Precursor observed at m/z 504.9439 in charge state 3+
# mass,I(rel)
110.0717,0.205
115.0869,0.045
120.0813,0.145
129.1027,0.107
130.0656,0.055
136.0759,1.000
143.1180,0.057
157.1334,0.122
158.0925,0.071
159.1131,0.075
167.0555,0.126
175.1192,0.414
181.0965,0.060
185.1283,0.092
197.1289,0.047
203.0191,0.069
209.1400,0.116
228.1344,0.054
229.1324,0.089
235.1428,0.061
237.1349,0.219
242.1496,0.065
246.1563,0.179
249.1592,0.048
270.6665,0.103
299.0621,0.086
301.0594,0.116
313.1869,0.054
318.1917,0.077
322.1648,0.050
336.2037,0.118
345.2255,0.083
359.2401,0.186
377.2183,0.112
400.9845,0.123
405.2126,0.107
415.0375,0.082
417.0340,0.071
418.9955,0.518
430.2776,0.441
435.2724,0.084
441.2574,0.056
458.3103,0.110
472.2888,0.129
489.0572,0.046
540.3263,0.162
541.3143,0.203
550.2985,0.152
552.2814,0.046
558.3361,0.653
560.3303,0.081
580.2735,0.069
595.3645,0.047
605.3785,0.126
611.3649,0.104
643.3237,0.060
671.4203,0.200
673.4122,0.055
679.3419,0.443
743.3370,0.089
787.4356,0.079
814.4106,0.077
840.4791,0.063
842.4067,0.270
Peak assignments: 110.07: immonium H, 136.08: immonium Y, 157.13: internal AL-CO, 158.09: y1-NH3+, 175.12: y1+, 185.13: internal AL, 209.14: a2+, 229.13: y2-NH3+, 237.13: b2+, 242.15: internal LQ, 246.16: y2+, 313.19: internal LQA, 318.19: b3-H2O+, 336.20: b3+, 359.24: y3+, 405.21: internal YLQ, 430.28: y4+, 435.27: b4+, 541.31: y5-NH3+, 550.30: b5+, 558.34: y5+, 671.42: y6+, 679.34: b6+, 814.41: a7+, 842.41: b7+
Putative peptide: HVVVDEYLQALAR
Match confidence: 0.99
Modifications: none
Monoisotopic mass: 1511.8096 Da
Bond coverage: 11 of 12
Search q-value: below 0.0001
Neutral mass: 1511.810 Da
Order not fixed by the main ion series: H1-V2

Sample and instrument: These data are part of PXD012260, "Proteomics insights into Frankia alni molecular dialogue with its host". Sample source (organism): Frankia alni ACN14a. Experimental condition: strain: ACN14a. For digestion, trypsin was used. The experiment used Q Exactive as its mass spectrometer.